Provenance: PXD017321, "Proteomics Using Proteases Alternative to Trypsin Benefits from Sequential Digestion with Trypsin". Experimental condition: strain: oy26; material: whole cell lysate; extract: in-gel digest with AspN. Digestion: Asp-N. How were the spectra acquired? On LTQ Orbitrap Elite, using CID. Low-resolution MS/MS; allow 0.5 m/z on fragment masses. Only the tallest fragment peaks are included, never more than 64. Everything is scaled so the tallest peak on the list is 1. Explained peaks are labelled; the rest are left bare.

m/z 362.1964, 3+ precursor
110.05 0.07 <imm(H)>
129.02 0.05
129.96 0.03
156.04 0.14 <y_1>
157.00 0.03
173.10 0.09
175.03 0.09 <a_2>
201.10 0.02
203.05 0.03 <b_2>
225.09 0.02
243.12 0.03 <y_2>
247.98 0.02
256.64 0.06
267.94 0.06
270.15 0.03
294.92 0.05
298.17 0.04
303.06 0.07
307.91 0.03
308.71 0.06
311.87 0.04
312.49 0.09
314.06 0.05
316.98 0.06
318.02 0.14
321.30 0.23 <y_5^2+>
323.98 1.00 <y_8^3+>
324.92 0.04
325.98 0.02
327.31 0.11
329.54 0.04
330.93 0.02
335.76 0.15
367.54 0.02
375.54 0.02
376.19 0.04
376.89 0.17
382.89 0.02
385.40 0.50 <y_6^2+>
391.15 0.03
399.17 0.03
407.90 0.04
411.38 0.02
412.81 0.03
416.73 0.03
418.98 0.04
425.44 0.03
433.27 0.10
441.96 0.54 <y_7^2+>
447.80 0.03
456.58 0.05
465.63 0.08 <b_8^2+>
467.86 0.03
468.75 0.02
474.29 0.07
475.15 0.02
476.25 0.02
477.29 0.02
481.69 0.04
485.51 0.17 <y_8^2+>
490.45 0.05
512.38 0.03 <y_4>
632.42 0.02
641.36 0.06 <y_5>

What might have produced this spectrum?
1. DSLKERISH, 99%